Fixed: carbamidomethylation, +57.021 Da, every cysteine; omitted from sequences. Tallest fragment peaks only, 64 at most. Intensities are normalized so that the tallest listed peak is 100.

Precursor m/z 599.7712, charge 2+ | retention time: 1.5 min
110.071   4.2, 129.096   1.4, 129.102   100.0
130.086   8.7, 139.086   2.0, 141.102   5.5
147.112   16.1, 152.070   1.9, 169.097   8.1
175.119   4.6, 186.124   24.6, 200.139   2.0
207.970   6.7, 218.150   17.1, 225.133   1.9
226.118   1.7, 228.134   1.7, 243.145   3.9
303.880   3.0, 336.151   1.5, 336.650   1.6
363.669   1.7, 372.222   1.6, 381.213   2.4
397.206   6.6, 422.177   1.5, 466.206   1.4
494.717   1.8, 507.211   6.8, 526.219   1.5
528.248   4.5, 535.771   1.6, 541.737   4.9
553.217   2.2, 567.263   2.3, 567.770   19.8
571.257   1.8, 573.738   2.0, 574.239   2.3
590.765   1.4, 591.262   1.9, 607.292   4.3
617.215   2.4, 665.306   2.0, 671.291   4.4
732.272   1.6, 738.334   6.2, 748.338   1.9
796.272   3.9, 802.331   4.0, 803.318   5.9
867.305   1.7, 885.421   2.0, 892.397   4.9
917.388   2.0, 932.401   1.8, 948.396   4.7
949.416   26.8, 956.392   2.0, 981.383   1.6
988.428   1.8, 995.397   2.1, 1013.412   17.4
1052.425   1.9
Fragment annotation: 129.102: y1-H2O | 949.416: y9-CH4SO | 186.124: b2 | 567.770: parent-CH4SO(2+) | 1013.412: y9 | 218.150: y2 | 147.112: y1 | 130.086: y1-NH3 | 169.097: b2-NH3 | 507.211: y9(2+) | 892.397: y8-CH4SO | 528.248: y4 | 671.291: b7 | 607.292: b7-CH4SO | 110.071: Imm-H | 243.145: b3 | 381.213: y3 | 995.397: y9-H2O | 917.388: b9-CH4SO | 200.139: y2-H2O | 956.392: y8 | 665.306: y5 | 591.262: parent-NH3(2+) | 748.338: y6-CH4SO | 225.133: b3-H2O | 1052.425: b10 | 988.428: b10-CH4SO | 571.257: y10(2+) | 226.118: b3-NH3 | 981.383: b9 | 336.151: b7(2+) | 590.765: parent-H2O(2+)
Call: GKGGSM[+15.9949]HM[+15.9949]YAK
Confidence: 99%
Modified residues: oxidation on M6 and oxidation on M8
Elemental formula: C49H79N15O16S2
Calculated mass: 1197.5271 Da
Matched intensity: 76%
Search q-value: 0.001
Source protein: Pyruvate dehydrogenase E1 component subunit alpha, somatic form, mitochondrial (PDHA1, P08559)
Species: Homo sapiens
Order not shown by the fragments: G4-M6

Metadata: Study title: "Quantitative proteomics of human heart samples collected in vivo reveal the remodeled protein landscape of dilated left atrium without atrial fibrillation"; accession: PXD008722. The sample analysed here came from Homo sapiens. Recorded for this sample: material: right atrium biopsy; clinical group: mitral valve regurgitation; fraction: 4. Digestion: trypsin. Mass spectrometer: Q Exactive. Fragmentation method: HCD.